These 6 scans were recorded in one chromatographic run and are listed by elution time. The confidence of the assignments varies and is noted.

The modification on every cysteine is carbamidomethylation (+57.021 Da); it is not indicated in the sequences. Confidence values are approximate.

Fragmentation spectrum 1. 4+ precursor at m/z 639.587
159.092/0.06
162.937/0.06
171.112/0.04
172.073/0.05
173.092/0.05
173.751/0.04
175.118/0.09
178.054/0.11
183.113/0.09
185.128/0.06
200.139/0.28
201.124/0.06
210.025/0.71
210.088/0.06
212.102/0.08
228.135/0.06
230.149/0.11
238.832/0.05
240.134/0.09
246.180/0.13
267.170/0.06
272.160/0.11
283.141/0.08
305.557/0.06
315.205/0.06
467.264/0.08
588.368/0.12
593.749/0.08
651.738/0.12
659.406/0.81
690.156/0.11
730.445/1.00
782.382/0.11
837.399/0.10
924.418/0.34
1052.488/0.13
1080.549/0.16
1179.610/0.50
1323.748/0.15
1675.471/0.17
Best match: TKEQASHLGGAVM[Oxidation]SGAGNIAAATGLVK (0.90)
Modifications: oxidation on M13
Intensity explained: 54%
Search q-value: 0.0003
Assigned peaks:
171.11  int. LG
172.07  int. GN
173.09  int. AT
185.13  int. IA
200.14  int. NI-CO
228.14  int. NI
230.15  b2
246.18  y2
272.16  int. TGL
588.37  y6
659.41  y7
730.45  y8
782.38  b7
1080.55  b11
1179.61  b12

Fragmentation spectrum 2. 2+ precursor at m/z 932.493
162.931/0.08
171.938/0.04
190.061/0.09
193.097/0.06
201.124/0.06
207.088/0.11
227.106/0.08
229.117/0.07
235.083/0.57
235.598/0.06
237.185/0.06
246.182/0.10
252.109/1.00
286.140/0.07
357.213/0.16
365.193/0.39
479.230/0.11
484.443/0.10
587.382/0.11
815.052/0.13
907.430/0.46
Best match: NHINAEEVVVGDLVEVK (0.90)
Modifications: none
Intensity explained: 76%
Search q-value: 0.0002
Assigned peaks:
201.12  int. EV-CO
229.12  int. EV
235.08  b2-NH3
246.18  y2
252.11  b2
286.14  int. GDL
357.21  y3-H2O
365.19  b3
587.38  y5
907.43  b8

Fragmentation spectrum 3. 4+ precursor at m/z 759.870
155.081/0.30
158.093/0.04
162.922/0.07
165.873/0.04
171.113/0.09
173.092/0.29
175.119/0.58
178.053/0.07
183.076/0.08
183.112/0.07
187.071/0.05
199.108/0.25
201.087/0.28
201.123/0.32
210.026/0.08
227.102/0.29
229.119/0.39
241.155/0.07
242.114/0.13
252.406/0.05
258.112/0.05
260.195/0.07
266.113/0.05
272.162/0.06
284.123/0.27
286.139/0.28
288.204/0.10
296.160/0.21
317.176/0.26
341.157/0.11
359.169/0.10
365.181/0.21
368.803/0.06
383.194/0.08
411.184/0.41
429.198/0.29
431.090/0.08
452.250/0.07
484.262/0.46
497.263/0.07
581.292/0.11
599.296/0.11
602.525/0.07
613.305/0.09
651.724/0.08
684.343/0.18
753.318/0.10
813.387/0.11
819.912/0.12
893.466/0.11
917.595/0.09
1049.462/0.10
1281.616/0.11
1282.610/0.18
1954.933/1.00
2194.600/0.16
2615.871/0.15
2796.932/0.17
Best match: EALDLGISGPEGMEISRPEELEAEATHR (0.90)
Modifications: none
Intensity explained: 69%
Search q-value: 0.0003
Assigned peaks:
155.08  int. GP
158.09  y1-NH3
171.11  int. LG
173.09  a2
175.12  y1
183.08  b2-H2O
183.11  int. IS-H2O
187.07  int. EG
199.11  int. PE-CO
201.09  b2
201.12  int. IS
227.10  int. PE
229.12  int. LD
242.11  int. SGP
266.11  int. GPE-H2O
284.12  int. GPE
286.14  int. DLG
296.16  b3-H2O
411.18  b4-H2O
429.20  b4
484.26  y4
581.29  b6-H2O
599.30  b6
613.31  y5
684.34  y6
813.39  y7
1281.62  y11
1954.93  y17

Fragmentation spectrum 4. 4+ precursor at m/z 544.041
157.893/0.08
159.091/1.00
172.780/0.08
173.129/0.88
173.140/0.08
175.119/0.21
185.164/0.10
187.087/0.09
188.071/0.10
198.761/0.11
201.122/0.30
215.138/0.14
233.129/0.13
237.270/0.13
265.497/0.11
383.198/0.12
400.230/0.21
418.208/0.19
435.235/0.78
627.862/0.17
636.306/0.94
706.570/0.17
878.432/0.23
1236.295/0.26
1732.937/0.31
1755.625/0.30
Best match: RKDPELWASVLLESNPYR (0.45); alternatively RKDPELWASVLIESNPYR (0.45)
Assigned peaks for the leading candidate:
159.09  imm W
175.12  y1
383.20  b3-NH3
400.23  b3
418.21  y3-NH3
435.24  y3
636.31  y5
878.43  y7

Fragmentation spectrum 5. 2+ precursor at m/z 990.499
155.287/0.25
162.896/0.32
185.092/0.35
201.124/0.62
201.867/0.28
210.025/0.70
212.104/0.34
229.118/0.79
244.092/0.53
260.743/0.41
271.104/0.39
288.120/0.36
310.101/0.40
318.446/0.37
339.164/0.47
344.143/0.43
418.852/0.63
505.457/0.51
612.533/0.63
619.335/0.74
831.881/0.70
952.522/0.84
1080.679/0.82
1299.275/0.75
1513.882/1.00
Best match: DLDQTEGLGVAYVSNSIAK (0.60); alternatively anything else (0.40)
Assigned peaks:
201.12  a2
229.12  b2
288.12  int. TEG
344.14  b3
619.34  y6
952.52  y9

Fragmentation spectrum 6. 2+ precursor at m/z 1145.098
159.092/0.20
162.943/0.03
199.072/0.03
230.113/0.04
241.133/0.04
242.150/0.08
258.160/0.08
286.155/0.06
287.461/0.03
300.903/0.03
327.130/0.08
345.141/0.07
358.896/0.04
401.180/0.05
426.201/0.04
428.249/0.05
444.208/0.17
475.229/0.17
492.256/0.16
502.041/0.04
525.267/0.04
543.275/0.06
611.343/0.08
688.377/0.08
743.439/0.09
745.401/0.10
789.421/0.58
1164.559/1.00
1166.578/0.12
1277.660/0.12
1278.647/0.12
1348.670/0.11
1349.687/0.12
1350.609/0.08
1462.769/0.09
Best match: WVDTQVVLALPYDTPVPGYR (0.90)
Modifications: none
Intensity explained: 70%
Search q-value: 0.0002
Assigned peaks:
159.09  imm W
230.11  int. TQ
258.16  a2
286.16  b2
327.13  int. DTQ-H2O
345.14  int. DTQ
401.18  b3
428.25  int. TQVV
444.21  int. VDTQ
475.23  y4-NH3
492.26  y4
688.38  y6
789.42  y7
1164.56  y10
1277.66  y11
1348.67  y12

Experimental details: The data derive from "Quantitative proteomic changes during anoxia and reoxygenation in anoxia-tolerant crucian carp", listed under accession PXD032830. The study asks how the proteome of the anoxia-tolerant crucian carp responds to anoxia and reoxygenation. Brain, heart and liver from fish kept in normoxia, five days of anoxia, or five days of anoxia plus one day of reoxygenation (six fish per group) were analysed by label-free proteomics. Sample details: organism: Carassius carassius. The peptides result from digestion with trypsin. Source instrument: Q Exactive.